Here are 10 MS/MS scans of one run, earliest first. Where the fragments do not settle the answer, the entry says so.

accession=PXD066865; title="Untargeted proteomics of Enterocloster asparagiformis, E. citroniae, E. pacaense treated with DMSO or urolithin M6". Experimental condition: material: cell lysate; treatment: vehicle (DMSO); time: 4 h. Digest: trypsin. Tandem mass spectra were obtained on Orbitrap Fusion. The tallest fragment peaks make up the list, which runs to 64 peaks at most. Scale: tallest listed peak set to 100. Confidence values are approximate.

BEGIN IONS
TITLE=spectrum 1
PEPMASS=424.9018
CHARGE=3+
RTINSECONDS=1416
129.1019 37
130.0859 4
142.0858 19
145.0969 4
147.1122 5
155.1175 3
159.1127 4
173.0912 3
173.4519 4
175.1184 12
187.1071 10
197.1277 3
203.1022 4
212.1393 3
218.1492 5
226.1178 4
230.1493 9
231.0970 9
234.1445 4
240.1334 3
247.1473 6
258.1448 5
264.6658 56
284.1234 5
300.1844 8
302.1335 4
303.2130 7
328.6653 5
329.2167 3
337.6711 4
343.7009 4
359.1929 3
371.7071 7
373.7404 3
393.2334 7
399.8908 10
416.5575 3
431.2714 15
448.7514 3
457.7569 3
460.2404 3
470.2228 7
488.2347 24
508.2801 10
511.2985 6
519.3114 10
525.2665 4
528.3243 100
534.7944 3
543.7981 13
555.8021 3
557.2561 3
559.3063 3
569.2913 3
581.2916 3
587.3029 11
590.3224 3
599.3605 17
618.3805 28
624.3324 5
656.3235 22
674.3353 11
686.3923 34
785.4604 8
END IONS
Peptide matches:
#1 K(cm)ATEVSAPQKR, 75%
#2 none of these, 25%
Peak identities:
| m/z | ion |
|---|---|
| 145.0969 | int. AT-CO |
| 159.1127 | a1 |
| 173.0912 | int. AT |
| 175.1184 | y1 |
| 187.1071 | int. VS |
| 203.1022 | int. TE-CO |
| 226.1178 | int. PQ |
| 230.1493 | a2 |
| 231.0970 | int. TE |
| 240.1334 | b2-H2O |
| 258.1448 | b2 |
| 264.6658 | y4^2 |
| 284.1234 | int. ATE-H2O |
| 300.1844 | y5^2 |
| 302.1335 | int. ATE |
| 303.2130 | y2 |
| 328.6653 | b6-H2O^2 |
| 337.6711 | b6^2 |
| 343.7009 | y6^2 |
| 359.1929 | b3 |
| 393.2334 | y7^2 |
| 431.2714 | y3 |
| 448.7514 | y8-H2O^2 |
| 457.7569 | y8^2 |
| 460.2404 | a4 |
| 470.2228 | b4-H2O |
| 488.2347 | b4 |
| 508.2801 | y9^2 |
| 511.2985 | y4-NH3 |
| 528.3243 | y4 |
| 534.7944 | y10-H2O^2 |
| 543.7981 | y10^2 |
| 559.3063 | a5 |
| 569.2913 | b5-H2O |
| 587.3029 | b5 |
| 599.3605 | y5 |
| 656.3235 | b6-H2O |
| 674.3353 | b6 |
| 686.3923 | y6 |
| 785.4604 | y7 |

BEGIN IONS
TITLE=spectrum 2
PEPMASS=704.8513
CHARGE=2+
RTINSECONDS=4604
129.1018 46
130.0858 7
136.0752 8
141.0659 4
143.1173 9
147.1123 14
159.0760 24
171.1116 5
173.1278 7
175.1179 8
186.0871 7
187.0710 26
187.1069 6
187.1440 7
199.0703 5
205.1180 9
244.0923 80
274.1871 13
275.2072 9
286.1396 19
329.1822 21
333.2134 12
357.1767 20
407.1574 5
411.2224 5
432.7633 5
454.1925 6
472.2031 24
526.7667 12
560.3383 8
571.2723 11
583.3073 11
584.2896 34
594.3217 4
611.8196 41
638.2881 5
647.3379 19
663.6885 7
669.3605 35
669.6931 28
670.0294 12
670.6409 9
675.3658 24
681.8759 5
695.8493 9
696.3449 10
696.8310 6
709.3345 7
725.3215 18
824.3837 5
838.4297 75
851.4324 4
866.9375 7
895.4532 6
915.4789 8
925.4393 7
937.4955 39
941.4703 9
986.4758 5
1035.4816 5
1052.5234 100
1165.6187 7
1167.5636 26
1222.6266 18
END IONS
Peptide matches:
#1 DAGLDVYDQVK(cm)K, 75%
#2 none of these, 25%
Peak identities:
| m/z | ion |
|---|---|
| 129.1018 | y1-H2O |
| 130.0858 | y1-NH3 |
| 136.0752 | immonium Y |
| 143.1173 | int. GL-CO |
| 147.1123 | y1 |
| 159.0760 | a2 |
| 171.1116 | int. GL |
| 187.0710 | b2 |
| 244.0923 | b3 |
| 286.1396 | int. GLD |
| 329.1822 | a4 |
| 333.2134 | y2 |
| 357.1767 | b4 |
| 407.1574 | int. YDQ |
| 454.1925 | b5-H2O |
| 472.2031 | b5 |
| 526.7667 | y8^2 |
| 560.3383 | y4 |
| 571.2723 | b6 |
| 583.3073 | y9^2 |
| 611.8196 | y10^2 |
| 647.3379 | y11^2 |
| 675.3658 | y5 |
| 695.8493 | parent-H2O^2 |
| 696.3449 | parent-NH3^2 |
| 838.4297 | y6 |
| 937.4955 | y7 |
| 1052.5234 | y8 |
| 1165.6187 | y9 |
| 1222.6266 | y10 |

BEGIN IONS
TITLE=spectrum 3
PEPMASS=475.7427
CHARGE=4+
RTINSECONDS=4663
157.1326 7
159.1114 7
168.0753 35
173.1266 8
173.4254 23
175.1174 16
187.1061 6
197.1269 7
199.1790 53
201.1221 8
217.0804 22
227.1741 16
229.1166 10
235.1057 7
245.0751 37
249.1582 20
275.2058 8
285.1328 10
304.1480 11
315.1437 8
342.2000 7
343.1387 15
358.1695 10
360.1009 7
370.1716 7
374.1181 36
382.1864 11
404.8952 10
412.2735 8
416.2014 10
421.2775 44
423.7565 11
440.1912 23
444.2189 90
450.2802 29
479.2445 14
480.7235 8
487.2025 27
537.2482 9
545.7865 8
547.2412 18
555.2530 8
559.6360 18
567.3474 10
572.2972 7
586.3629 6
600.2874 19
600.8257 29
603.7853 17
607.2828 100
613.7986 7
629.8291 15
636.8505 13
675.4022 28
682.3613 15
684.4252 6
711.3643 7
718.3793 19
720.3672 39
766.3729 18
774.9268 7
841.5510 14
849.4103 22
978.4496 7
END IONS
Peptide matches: unknown

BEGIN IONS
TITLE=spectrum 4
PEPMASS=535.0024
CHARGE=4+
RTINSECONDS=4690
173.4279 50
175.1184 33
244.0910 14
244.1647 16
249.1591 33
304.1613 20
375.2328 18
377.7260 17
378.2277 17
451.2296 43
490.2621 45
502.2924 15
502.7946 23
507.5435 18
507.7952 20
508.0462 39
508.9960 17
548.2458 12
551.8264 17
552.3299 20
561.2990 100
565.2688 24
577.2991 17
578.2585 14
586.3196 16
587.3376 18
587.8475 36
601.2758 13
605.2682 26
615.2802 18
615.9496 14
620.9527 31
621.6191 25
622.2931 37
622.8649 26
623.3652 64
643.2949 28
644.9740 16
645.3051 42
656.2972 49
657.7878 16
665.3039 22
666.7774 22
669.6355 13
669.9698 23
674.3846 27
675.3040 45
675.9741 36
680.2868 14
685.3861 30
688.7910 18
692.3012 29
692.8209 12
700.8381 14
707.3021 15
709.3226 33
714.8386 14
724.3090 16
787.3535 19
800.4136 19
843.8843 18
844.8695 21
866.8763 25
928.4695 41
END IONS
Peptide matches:
#1 IYKGDIATQEATVSGNFER plus a calcium ion in place of two protons (+37.947 Da), site not determined, 90%
Peak identities:
| m/z | ion |
|---|---|
| 175.1184 | y1 |
| 249.1591 | a2 |
| 304.1613 | y2 |
| 451.2296 | y3 |
| 548.2458 | y4-NH3 |
| 565.2688 | y4 |
| 577.2991 | b5 |
| 605.2682 | y5-NH3 |
| 620.9527 | y17^3 |
| 622.2931 | y5 |
| 656.2972 | b12-H2O^2 |
| 665.3039 | b12^2 |
| 675.3040 | y18^3 |
| 688.7910 | y12^2 |
| 692.3012 | y6-NH3 |
| 709.3226 | y6 |
| 714.8386 | b13^2 |
| 724.3090 | y13^2 |
| 843.8843 | b16^2 |
| 866.8763 | y16^2 |

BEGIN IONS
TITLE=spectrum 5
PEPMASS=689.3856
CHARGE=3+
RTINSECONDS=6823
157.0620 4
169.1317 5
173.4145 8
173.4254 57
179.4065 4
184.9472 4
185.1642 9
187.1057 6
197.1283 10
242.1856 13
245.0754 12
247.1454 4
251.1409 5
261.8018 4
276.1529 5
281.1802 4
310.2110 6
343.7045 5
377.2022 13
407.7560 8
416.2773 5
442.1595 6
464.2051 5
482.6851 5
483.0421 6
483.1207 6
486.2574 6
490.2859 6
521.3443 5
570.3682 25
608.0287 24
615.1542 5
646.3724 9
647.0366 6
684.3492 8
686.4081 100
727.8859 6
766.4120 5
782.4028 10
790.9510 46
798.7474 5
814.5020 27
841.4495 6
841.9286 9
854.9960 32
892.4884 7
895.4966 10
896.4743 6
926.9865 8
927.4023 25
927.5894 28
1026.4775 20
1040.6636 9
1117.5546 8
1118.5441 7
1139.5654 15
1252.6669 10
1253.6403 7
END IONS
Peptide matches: none found

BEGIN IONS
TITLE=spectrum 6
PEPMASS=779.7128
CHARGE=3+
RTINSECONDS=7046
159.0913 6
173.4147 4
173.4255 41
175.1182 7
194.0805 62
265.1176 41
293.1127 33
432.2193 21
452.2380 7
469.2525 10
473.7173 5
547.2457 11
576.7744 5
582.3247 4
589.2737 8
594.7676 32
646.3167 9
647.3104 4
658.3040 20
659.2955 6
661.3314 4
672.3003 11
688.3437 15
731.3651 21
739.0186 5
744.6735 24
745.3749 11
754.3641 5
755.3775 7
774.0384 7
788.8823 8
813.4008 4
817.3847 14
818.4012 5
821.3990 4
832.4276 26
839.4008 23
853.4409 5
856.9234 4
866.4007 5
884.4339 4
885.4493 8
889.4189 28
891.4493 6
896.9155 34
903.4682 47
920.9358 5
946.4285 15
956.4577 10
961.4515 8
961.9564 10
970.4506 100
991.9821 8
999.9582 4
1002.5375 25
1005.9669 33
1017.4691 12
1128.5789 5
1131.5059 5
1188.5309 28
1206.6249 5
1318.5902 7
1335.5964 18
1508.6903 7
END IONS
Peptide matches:
#1 (fo)-RFEQVEEANGFVASYIHAGGK, 40%
#2 none of these, 60%
Peak identities:
| m/z | ion |
|---|---|
| 452.2380 | y9^2 |
| 469.2525 | y5 |
| 473.7173 | b7^2 |
| 589.2737 | b4 |
| 594.7676 | b10^2 |
| 659.2955 | b11-H2O^2 |
| 688.3437 | b5 |
| 774.0384 | parent-NH3^3 |
| 817.3847 | b6 |
| 832.4276 | y8 |
| 903.4682 | y9 |
| 946.4285 | b7 |
| 1002.5375 | y10 |
| 1017.4691 | b8 |
| 1131.5059 | b9 |
| 1188.5309 | b10 |
| 1206.6249 | y12 |
| 1335.5964 | b11 |

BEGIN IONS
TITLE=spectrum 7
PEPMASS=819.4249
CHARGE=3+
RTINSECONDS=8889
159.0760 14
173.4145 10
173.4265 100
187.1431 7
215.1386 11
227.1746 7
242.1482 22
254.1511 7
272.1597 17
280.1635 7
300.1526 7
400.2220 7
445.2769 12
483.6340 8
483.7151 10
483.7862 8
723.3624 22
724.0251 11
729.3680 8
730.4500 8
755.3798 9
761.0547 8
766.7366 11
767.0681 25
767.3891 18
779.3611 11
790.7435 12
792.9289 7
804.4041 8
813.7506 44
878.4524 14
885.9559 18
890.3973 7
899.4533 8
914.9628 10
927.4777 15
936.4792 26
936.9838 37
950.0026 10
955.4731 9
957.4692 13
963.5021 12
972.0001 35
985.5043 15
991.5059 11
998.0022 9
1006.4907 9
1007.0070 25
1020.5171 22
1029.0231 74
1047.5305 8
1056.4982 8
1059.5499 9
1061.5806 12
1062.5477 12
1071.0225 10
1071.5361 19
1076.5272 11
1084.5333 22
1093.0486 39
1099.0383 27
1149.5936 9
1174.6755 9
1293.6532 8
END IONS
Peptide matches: unidentified

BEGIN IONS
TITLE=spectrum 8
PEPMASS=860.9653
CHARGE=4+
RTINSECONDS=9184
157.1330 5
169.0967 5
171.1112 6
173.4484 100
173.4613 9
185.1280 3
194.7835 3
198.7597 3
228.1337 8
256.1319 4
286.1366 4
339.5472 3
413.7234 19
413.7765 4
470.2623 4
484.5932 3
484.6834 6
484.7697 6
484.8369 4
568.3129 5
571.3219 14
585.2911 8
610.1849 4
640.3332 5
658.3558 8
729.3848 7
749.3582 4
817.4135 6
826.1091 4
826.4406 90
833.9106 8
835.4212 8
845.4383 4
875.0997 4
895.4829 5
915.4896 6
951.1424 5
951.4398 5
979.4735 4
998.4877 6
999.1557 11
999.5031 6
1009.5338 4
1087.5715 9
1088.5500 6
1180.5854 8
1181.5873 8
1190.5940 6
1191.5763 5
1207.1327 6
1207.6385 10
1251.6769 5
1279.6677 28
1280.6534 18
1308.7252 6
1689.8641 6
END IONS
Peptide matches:
#1 S(fo)LDQLLHPTFVPEALKAGEVIGSALPASPGAAAGK, 20%
#2 (fo)-SLDQLLHPTFVPEALKAGEVIGSALPASPGAAAGK, 10%
#3 none of these, 70%
Localization is not certain.
Peak identities, taking the likeliest candidate:
| m/z | ion |
|---|---|
| 157.1330 | int. AL-CO |
| 169.0967 | int. PA |
| 171.1112 | int. IG |
| 185.1280 | int. AL |
| 286.1366 | int. GEV |
| 413.7234 | y10^2 |
| 470.2623 | y11^2 |
| 571.3219 | y7 |
| 585.2911 | b5 |
| 640.3332 | b11^2 |
| 658.3558 | y8 |
| 729.3848 | y9 |
| 817.4135 | b7-H2O |
| 826.4406 | y10 |
| 835.4212 | b7 |
| 845.4383 | b15^2 |
| 1087.5715 | b20^2 |
| 1180.5854 | b10 |
| 1181.5873 | b10 13C |
| 1207.1327 | b23-H2O^2 |
| 1207.6385 | b23-NH3^2 |
| 1251.6769 | b24^2 |
| 1279.6677 | b11 |
| 1689.8641 | b15 |

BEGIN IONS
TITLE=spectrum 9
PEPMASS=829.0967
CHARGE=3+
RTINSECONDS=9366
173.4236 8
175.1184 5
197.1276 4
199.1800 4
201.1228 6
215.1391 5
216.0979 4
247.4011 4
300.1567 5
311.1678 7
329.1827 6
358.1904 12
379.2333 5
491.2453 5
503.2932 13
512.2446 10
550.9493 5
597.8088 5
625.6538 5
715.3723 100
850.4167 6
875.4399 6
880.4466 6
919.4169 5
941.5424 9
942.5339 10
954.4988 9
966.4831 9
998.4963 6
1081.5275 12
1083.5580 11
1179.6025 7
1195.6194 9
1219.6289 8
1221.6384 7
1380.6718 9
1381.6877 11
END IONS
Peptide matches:
#1 SNPGGVLNGAVDIADYLLPDNLTR at M+1, 90%
PTMs: none; Intensity explained: 55%; Protein: Peptidase, S41 family (CLOSTASPAR_02614, C0D033)
Peak identities:
| m/z | ion |
|---|---|
| 175.1184 | y1 |
| 197.1276 | int. LT-H2O |
| 215.1391 | int. LT |
| 300.1567 | int. DIA |
| 329.1827 | int. NLT |
| 358.1904 | y6^2 |
| 503.2932 | y4 |
| 512.2446 | b6 |
| 715.3723 | y6 |
| 941.5424 | y8 |
| 1081.5275 | b12 |
| 1219.6289 | y10 |
| 1380.6718 | b15 |

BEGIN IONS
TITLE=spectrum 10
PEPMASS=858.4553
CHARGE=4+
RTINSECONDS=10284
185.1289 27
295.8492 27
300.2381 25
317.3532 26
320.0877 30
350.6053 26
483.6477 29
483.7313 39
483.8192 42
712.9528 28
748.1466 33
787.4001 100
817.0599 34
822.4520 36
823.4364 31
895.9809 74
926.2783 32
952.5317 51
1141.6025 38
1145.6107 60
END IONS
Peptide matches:
#1 ALVMEGLEANLGEQAIFDFGQALPVKEEVLAK at M+1, 60%
#2 none of these, 40%
Peak identities:
| m/z | ion |
|---|---|
| 185.1289 | b2 |
| 822.4520 | y15^2 |
| 895.9809 | y16^2 |
| 952.5317 | y17^2 |
| 1141.6025 | b11 |